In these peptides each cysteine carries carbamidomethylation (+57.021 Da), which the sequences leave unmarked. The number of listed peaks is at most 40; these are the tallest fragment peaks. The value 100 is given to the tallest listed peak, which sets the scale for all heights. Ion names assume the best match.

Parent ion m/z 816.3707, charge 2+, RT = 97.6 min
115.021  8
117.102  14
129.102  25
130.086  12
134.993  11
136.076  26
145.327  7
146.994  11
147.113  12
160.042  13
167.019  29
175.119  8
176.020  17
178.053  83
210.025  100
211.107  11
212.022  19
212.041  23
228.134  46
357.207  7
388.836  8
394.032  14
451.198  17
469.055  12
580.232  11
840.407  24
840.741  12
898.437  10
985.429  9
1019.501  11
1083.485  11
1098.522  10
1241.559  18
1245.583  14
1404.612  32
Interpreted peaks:
mz,ion
147.11,y1 +K
451.20,y4 +CGS
580.23,y5 +E
840.41,y7 +LF
1083.49,y9 +DQ
1241.56,y11 +SA
1404.61,y12 +Y
228.13,b2 +VQ
129.10,y1-H2O
130.09,y1-NH3
211.11,b2-NH3
136.08,imm Y
Candidates:
1. VQYSADQLFECGSK: 0.99
Modifications: only the fixed ones
Chemical formula: C70H106N18O25S
Calculated monoisotopic mass: 1630.7297 Da
Mass error: -1.8 ppm
Matched intensity: 35%
Bond coverage: 7 of 13
Observed mass: 1630.727 Da

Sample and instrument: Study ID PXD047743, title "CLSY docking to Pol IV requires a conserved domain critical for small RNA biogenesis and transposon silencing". Sample origin: Arabidopsis thaliana. Experimental condition: material: flowers, immunoprecipitated. For digestion, trypsin was used. The peptides were measured on Q Exactive.